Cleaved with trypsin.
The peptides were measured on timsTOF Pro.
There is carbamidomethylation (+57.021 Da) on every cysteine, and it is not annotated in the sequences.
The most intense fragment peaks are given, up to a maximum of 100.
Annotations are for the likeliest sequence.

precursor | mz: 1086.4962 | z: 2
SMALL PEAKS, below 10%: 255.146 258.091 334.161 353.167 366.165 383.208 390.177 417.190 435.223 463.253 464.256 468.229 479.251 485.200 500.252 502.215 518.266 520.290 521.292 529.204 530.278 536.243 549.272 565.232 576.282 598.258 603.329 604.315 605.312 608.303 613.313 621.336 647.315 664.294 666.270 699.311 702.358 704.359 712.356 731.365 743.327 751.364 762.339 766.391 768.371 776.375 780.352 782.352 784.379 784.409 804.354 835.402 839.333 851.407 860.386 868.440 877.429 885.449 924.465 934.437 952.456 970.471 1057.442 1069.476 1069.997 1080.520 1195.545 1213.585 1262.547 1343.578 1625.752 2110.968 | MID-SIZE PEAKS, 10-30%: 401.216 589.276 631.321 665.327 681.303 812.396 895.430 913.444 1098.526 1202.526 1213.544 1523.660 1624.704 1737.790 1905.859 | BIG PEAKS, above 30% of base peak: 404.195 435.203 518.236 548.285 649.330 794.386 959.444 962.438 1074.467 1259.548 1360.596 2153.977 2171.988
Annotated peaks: 404.195 y3 +PCK, 518.236 y4 +N, 589.276 y5 +A, 702.358 y6 +L, 959.444 y8 +PC, 1074.467 y9 +D, 1202.526 y10 +Q, 1259.548 y11 +G, 1360.596 y12 +T, 1523.660 y13 +Y, 762.339 y13²⁺, 1624.704 y14 +T, 1737.790 y15 +L, 962.438 y16²⁺ +W, 435.203 b3 +TFW, 548.285 b4 +L, 649.330 b5 +T, 812.396 b6 +Y, 913.444 b7 +T, 970.471 b8 +G, 1098.526 b9 +Q, 1213.544 b10 +D, 1057.442 y9-NH3, 1343.578 y12-NH3, 860.386 y15-H2O²⁺, 1905.859 y16-H2O, 417.190 b3-H2O, 530.278 b4-H2O, 631.321 b5-H2O, 794.386 b6-H2O, 895.430 b7-H2O, 952.456 b8-H2O, 1080.520 b9-H2O, 1195.545 b10-H2O, 520.290 a4, 621.336 a5, 885.449 a7, 2171.988 prec, 258.091 int PC, 366.165 int TYT, 383.208 int WLT-H2O, 401.216 int WLT, 479.251 int LTYT
Proposed peptide: TFWLTYTGQDPCLANPCK
How sure: firm, 99%
Molecular formula: C97H142N24O29S2
Backbone bonds with an ion: 13 of 17
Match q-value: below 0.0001
Protein: Coagulation factor VIIi (F7, A0A673XN56)